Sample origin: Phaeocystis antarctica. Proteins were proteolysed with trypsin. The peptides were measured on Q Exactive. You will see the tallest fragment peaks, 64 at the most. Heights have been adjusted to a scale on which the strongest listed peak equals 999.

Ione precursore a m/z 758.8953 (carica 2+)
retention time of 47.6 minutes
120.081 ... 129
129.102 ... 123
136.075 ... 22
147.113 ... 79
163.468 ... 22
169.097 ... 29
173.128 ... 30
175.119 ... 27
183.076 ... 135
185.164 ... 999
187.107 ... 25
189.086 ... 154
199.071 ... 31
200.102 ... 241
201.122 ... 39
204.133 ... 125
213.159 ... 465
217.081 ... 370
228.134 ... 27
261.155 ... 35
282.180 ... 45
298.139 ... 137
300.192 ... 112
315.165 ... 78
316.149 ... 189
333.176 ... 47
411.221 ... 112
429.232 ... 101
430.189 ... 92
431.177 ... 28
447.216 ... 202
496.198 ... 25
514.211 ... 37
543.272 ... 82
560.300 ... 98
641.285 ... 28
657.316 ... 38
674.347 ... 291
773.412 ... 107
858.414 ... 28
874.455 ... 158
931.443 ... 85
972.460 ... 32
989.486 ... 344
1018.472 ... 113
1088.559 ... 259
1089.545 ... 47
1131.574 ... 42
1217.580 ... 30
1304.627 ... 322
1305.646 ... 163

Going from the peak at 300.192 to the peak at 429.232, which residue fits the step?
They sit 129.040 apart, and that matches glutamate (E) (residue mass 129.043).

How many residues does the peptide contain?
It has 14 residues.

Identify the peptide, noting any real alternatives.
LVSEVDTVNLNEGK
Estimated confidence: 99%

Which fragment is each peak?
129.102 -> y1-H2O, 147.113 -> y1, 173.128 -> int(TV-CO), 185.164 -> a2, 187.107 -> y2-NH3, 189.086 -> int(SE-CO), 199.071 -> int(SE-H2O), 201.122 -> int(TV), 204.133 -> y2, 213.159 -> b2, 217.081 -> int(SE), 228.134 -> int(NL), 282.180 -> b3-H2O, 300.192 -> b3, 315.165 -> y3-H2O, 316.149 -> y3-NH3, 333.176 -> y3, 411.221 -> b4-H2O, 429.232 -> b4, 430.189 -> y4-NH3, 431.177 -> int(SEVD), 447.216 -> y4, 543.272 -> y5-NH3, 560.300 -> y5, 657.316 -> y6-NH3, 674.347 -> y6, 773.412 -> y7, 874.455 -> y8, 972.460 -> y9-NH3, 989.486 -> y9, 1088.559 -> y10, 1217.580 -> y11, 1304.627 -> y12

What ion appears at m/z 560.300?
The ion observed at m/z 560.300 is y5. It represents the last 5 residues (LNEGK), charge 1+.

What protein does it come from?
Mitochondrial outer membrane protein porin (PANT1444_LOCUS14266, A0A7S0HNL0), residues 282 to 295; the same sequence is also encoded elsewhere (other genes: 1).

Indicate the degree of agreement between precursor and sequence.
The error is -1.3 ppm, given a calculated m/z of 758.8963.